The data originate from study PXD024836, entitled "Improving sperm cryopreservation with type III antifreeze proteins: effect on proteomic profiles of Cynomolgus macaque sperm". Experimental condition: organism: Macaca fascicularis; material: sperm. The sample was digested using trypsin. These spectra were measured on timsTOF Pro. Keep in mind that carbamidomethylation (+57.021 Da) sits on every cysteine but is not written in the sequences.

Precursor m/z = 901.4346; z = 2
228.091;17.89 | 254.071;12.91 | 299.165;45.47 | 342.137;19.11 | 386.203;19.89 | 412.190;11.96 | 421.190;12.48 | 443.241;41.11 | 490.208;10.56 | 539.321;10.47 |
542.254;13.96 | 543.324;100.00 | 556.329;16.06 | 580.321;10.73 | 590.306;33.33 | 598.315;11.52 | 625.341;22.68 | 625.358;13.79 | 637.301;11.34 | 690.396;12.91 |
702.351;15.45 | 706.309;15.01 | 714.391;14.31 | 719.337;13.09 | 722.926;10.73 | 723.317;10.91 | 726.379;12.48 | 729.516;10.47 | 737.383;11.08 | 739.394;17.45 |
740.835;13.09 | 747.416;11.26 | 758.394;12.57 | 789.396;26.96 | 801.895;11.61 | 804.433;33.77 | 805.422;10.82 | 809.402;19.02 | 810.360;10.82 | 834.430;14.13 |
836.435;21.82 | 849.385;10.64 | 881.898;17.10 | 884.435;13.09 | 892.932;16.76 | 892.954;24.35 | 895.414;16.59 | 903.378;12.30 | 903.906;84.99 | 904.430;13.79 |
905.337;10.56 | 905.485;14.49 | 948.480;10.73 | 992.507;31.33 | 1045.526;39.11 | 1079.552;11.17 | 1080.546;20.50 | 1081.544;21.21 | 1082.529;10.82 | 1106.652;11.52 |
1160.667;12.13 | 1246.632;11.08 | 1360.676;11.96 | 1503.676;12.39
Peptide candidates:
#1 NAISSSYSSTGGFPWLK	99%
Precursor mass error: -7.6 ppm
Explained intensity: 25%
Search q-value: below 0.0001
Peak labels:
- 543.324: y(4)
- 690.396: y(5)
- 747.416: y(6)
- 804.433: y(7)
- 905.485: y(8)
- 992.507: y(9)
- 1079.552: y(10)
- 386.203: b(4)
- 723.317: b(7)
- 810.360: b(8)
- 542.254: b(6)-H2O
- 706.309: b(7)-NH3
- 892.932: parent-NH3^2
Likely co-fragmented peptide: LSELLSNPNMLSNELK, charge 2, m/z 901.46; its peaks: b(5) 556.329, y(7) 834.430, y(8) 948.480, y(9) 1045.526